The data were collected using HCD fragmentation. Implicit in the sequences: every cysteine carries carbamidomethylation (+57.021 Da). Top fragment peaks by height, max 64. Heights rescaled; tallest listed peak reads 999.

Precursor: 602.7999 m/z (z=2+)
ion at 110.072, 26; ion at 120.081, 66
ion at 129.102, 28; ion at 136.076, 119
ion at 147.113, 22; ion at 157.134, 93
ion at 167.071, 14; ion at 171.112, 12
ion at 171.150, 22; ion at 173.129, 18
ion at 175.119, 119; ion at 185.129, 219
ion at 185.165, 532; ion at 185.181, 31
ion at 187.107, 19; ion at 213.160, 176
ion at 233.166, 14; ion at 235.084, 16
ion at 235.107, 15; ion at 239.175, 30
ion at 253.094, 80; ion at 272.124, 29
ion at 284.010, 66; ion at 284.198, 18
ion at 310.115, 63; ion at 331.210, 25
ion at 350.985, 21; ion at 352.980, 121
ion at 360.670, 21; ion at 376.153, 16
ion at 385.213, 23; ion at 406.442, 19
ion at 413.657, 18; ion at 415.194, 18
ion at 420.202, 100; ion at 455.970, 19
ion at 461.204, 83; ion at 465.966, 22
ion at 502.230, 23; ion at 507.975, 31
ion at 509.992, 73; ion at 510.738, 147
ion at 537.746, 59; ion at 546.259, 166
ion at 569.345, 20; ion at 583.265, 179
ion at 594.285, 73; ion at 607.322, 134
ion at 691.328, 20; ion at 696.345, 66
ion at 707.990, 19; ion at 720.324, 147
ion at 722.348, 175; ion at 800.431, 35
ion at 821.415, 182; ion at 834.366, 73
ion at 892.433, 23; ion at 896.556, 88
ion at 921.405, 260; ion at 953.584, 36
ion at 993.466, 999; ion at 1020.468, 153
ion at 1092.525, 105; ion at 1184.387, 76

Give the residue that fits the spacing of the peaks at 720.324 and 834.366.
A gap of 114.042 fits asparagine (N), residue mass 114.043.

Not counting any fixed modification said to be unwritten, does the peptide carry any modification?
No, none.

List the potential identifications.
IAVSNHYGGMR
Match probability: 0.99
Runners-up: nothing close

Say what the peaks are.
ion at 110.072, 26 imm. H; ion at 120.081, 66 unassigned
ion at 129.102, 28 unassigned; ion at 136.076, 119 imm. Y
ion at 147.113, 22 unassigned; ion at 157.134, 93 a2
ion at 167.071, 14 unassigned; ion at 171.112, 12 unassigned
ion at 171.150, 22 unassigned; ion at 173.129, 18 unassigned
ion at 175.119, 119 y1; ion at 185.129, 219 b2
ion at 185.165, 532 unassigned; ion at 185.181, 31 unassigned
ion at 187.107, 19 unassigned; ion at 213.160, 176 unassigned
ion at 233.166, 14 unassigned; ion at 235.084, 16 unassigned
ion at 235.107, 15 unassigned; ion at 239.175, 30 unassigned
ion at 253.094, 80 unassigned; ion at 272.124, 29 unassigned
ion at 284.010, 66 unassigned; ion at 284.198, 18 b3
ion at 310.115, 63 unassigned; ion at 331.210, 25 unassigned
ion at 350.985, 21 unassigned; ion at 352.980, 121 unassigned
ion at 360.670, 21 y6^2; ion at 376.153, 16 unassigned
ion at 385.213, 23 unassigned; ion at 406.442, 19 unassigned
ion at 413.657, 18 unassigned; ion at 415.194, 18 unassigned
ion at 420.202, 100 y4; ion at 455.970, 19 unassigned
ion at 461.204, 83 y8^2; ion at 465.966, 22 unassigned
ion at 502.230, 23 y9-NH3^2; ion at 507.975, 31 unassigned
ion at 509.992, 73 unassigned; ion at 510.738, 147 y9^2
ion at 537.746, 59 y10-NH3^2; ion at 546.259, 166 y10^2
ion at 569.345, 20 unassigned; ion at 583.265, 179 y5
ion at 594.285, 73 parent-NH3^2; ion at 607.322, 134 unassigned
ion at 691.328, 20 unassigned; ion at 696.345, 66 unassigned
ion at 707.990, 19 unassigned; ion at 720.324, 147 y6
ion at 722.348, 175 unassigned; ion at 800.431, 35 unassigned
ion at 821.415, 182 unassigned; ion at 834.366, 73 y7
ion at 892.433, 23 unassigned; ion at 896.556, 88 unassigned
ion at 921.405, 260 y8; ion at 953.584, 36 unassigned
ion at 993.466, 999 unassigned; ion at 1020.468, 153 y9
ion at 1092.525, 105 unassigned; ion at 1184.387, 76 unassigned

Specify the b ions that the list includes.
b2 and b3.

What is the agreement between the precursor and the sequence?
The error is +2.8 ppm, given a calculated m/z of 602.7982.